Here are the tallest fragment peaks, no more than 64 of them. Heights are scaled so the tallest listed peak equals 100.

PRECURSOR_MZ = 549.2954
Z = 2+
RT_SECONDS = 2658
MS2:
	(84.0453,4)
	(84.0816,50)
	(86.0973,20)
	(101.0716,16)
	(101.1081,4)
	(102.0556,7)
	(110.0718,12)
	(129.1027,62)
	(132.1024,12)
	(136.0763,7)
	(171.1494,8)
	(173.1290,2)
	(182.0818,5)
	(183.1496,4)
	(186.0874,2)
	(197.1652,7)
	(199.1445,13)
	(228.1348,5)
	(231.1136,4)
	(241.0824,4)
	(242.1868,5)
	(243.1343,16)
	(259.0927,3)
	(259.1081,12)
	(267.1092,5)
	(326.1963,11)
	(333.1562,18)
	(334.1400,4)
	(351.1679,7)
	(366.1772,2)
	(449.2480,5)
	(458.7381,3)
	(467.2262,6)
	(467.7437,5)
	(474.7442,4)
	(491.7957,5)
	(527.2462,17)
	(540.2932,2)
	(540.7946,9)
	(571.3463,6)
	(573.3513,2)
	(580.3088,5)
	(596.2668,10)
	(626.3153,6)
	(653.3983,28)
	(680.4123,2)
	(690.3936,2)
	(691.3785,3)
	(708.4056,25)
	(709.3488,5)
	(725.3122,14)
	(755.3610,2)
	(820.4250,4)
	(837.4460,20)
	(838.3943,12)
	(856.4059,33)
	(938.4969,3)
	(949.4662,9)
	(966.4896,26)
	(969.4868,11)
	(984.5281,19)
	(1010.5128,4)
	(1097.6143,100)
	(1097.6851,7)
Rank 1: KLTEVHEEL (0.99)
Mods: none
Chemical formula: C48H80N12O17
Calculated mass: 1096.5764 Da
Matched intensity: 44%
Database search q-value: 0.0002
Neutral mass: 1096.576 Da
Stretches of unproven order: none
Annotation:
imm(E-H2O) 84.05
imm(K-NH3) 84.08
imm(L/I) 86.10
a1 101.11
imm(E) 102.06
imm(H) 110.07
y1 132.10
b2 242.19
y2-H2O 243.13
EVH internal 366.18
TEVH internal 467.23
b8-H2O^2 474.74
y4 527.25
parent-H2O^2 540.29
b5 571.35
y5 626.32
a6 680.41
b6-H2O 690.39
b6-NH3 691.38
b6 708.41
y6 755.36
b7-NH3 820.43
b7 837.45
y7-H2O 838.39
y7 856.41
a8 938.50
b8-NH3 949.47
b8 966.49
y8 969.49

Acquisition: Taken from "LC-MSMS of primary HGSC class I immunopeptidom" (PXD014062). Sampled organism(s): Homo sapiens. Experimental condition: material: ovarian tumor tissue; clinical group: high-grade serous ovarian carcinoma; extract: MHC class I immunoprecipitated peptides (W6/32). Sample preparation did not include digestion with a protease. Mass spectrometer used: Q Exactive HF.